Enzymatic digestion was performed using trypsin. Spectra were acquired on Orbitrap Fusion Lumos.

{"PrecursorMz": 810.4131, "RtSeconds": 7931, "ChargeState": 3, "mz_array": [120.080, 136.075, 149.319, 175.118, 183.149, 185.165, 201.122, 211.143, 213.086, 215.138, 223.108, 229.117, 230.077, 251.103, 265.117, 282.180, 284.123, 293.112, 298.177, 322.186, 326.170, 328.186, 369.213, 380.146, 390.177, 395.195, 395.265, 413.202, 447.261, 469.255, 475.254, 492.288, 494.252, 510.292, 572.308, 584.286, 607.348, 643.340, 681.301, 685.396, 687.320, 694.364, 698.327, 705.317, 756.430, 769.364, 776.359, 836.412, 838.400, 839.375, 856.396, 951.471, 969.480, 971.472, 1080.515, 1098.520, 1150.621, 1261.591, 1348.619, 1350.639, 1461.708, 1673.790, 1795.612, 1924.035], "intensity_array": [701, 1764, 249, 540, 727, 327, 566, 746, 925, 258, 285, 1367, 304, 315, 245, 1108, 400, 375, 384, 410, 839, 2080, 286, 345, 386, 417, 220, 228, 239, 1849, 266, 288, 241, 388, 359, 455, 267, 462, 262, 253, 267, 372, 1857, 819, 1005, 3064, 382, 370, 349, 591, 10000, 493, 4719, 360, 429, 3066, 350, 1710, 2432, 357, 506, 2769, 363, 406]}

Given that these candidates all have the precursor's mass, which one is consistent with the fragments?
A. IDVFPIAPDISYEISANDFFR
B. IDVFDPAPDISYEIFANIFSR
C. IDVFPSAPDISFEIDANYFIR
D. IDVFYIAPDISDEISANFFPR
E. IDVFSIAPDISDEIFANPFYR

Pick A, IDVFPIAPDISYEISANDFFR.

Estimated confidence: very likely, 90%
Fragment assignments:
120.08: Imm-F
136.08: Imm-Y
175.12: y1
183.15: internal-PI-28
201.12: a2
211.14: internal-PI
213.09: internal-PD
223.11: internal-SY-28
229.12: b2
230.08: internal-ND
251.10: internal-SY
265.12: internal-YE-28
282.18: internal-PIA
284.12: internal-APD
293.11: internal-YE
322.19: y2
326.17: internal-PDI
328.19: b3
380.15: internal-SYE
413.20: internal-PDIS
447.26: a4
469.26: y3
475.25: b4
572.31: b5
584.29: y4
607.35: internal-PIAPDI
681.30: y5-17
685.40: b6
698.33: y5
756.43: b7
769.36: y6
839.38: y7-17
856.40: y7
951.47: y8-18
969.48: y8
1080.52: y9-18
1098.52: y9
1150.62: b11-18
1261.59: y10
1348.62: y11
1461.71: y12
1673.79: y14